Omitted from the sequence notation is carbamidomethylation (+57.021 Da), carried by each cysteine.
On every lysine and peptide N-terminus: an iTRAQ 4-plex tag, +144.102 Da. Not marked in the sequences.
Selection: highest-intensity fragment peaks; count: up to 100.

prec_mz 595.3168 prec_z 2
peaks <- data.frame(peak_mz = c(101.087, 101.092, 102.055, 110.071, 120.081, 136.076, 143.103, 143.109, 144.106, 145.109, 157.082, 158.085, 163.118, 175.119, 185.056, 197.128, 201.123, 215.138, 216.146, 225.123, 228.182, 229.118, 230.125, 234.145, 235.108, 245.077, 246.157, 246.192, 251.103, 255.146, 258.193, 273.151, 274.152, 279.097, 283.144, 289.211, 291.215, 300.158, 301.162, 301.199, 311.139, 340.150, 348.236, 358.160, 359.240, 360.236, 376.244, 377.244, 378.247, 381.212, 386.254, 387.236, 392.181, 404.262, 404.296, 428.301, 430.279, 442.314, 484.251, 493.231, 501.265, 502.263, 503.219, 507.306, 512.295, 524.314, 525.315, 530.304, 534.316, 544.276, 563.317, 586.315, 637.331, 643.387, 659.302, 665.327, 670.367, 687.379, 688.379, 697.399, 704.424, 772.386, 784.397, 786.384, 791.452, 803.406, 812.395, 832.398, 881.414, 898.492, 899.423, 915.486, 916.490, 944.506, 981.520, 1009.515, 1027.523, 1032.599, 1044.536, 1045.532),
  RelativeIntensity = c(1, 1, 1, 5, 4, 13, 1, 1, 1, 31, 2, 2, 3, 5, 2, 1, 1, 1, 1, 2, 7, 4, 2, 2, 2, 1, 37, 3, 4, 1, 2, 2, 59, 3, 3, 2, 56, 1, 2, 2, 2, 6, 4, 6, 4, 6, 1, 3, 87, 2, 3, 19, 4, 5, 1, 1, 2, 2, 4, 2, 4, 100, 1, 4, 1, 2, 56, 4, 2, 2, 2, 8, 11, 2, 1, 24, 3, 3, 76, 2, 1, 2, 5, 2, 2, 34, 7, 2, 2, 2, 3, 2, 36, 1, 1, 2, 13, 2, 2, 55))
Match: ELDYFSK [90%]
Monoisotopic mass: 1188.6270 Da | Share of listed intensity explained: 78% | Bond coverage: 6 of 6 | Taxon: Mus musculus | Precursor neutral mass: 1188.619 Da | Residues whose order the peaks leave open: none
Fragment assignments:
* 102.055 = imm E
* 120.081 = imm F
* 136.076 = imm Y
* 145.109 = whole tag
* 201.123 = internal LD-CO
* 229.118 = internal LD
* 235.108 = internal FS
* 246.157 = a1
* 251.103 = internal DY-CO
* 274.152 = b1
* 279.097 = internal DY
* 283.144 = internal YF-CO
* 291.215 = y1
* 311.139 = internal YF
* 359.240 = a2
* 360.236 = y2-H2O
* 378.247 = y2
* 387.236 = b2
* 392.181 = internal LDY
* 484.251 = b3-H2O
* 502.263 = b3
* 507.306 = y3-H2O
* 525.315 = y3
* 586.315 = p-H2O^2+
* 637.331 = a4
* 665.327 = b4
* 670.367 = y4-H2O
* 688.379 = y4
* 784.397 = a5
* 786.384 = y5-NH3
* 803.406 = y5
* 812.395 = b5
* 881.414 = b6-H2O
* 899.423 = b6
* 916.490 = y6

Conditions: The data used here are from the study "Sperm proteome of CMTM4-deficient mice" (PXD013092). The origin of the sample is Mus musculus. Conditions of this sample: material: sperm; itraq mix: Cmtm4 knockout and wild type. Proteolytic enzyme: trypsin. Instrument | Q Exactive.